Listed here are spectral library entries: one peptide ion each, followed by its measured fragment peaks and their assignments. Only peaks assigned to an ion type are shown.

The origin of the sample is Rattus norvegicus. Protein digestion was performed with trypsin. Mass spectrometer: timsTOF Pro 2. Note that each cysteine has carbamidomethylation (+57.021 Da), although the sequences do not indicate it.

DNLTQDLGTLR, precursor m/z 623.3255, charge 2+
	mz:230.08 int:150 <b2>
	mz:559.36 int:662 <y5>
	mz:614.32 int:618 <p-18(2+)>
	mz:674.39 int:397 <y6>
	mz:785.42 int:465 <y7-17>
	mz:802.44 int:605 <y7>
	mz:903.49 int:1000 <y8>
	mz:1016.57 int:228 <y9>
Conf.: near certain, 99%

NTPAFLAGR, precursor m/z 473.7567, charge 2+
	mz:286.15 int:13 <y3-17>
	mz:303.18 int:47 <y3>
	mz:416.26 int:104 <y4>
	mz:429.25 int:26 <PAFL internal>
	mz:563.33 int:271 <y5>
	mz:634.37 int:286 <y6>
	mz:644.35 int:22 <b6>
	mz:697.37 int:14 <b7-18>
	mz:731.42 int:1000 <y7>
	mz:814.45 int:23 <y8-18>
	mz:832.46 int:22 <y8>
Conf.: near certain, 99%